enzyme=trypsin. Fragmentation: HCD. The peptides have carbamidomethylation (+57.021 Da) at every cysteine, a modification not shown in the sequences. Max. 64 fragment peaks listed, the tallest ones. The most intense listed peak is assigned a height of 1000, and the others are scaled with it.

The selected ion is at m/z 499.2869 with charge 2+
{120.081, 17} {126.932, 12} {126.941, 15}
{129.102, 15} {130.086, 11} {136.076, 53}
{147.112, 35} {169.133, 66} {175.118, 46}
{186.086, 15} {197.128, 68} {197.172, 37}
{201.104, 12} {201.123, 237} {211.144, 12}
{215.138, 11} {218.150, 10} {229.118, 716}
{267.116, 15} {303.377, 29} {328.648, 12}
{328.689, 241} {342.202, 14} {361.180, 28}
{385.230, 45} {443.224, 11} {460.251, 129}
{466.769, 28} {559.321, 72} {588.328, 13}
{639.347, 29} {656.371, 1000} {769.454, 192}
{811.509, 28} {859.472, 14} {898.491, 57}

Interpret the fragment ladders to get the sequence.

Converting the precursor at m/z 499.2869 (2+) to neutral mass gives 996.559 Da.

y ions in order from the C-terminus, measured from water plus a proton (19.018):
y1 175.118: +156.100 = R
y? 361.180: +186.062 = a gap that could be W, or A + D, or E + G
y? 460.251: +99.071 = V
y? 559.321: +99.070 = V
y? 656.371: +97.050 = P
y? 769.454: +113.083 = L/I
y? 898.491: +129.037 = E
Gap from the last y ion to MH+: 99.08 = V

Beginning at a proton (1.007), read the b ions from the N-terminus:
b2 229.118: +228.111 = a gap that could be D + L/I, or E + V, or M + P
b3 342.202: +113.084 = L/I

Putting the steps together: VELPVV(186.062 Da)R. This is not a full sequence. I and L are not distinguished.

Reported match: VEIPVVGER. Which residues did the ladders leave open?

- GE: calculated 186.064, observed 186.062
Total: 996.560 Da calculated, 996.559 Da from the precursor.

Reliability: 0.99
Annotation:
- 175.12: y1+
- 361.18: y3+
- 460.25: y4+
- 559.32: y5+
- 656.37: y6+
- 328.69: y6++
- 769.45: y7+
- 385.23: y7++
- 898.49: y8+
- 229.12: b2+
- 342.20: b3+
- 443.22: y4-NH3+
- 639.35: y6-NH3+
- 201.12: a2+
- 169.13: PV-CO internal
- 197.13: PV internal
- 211.14: IP internal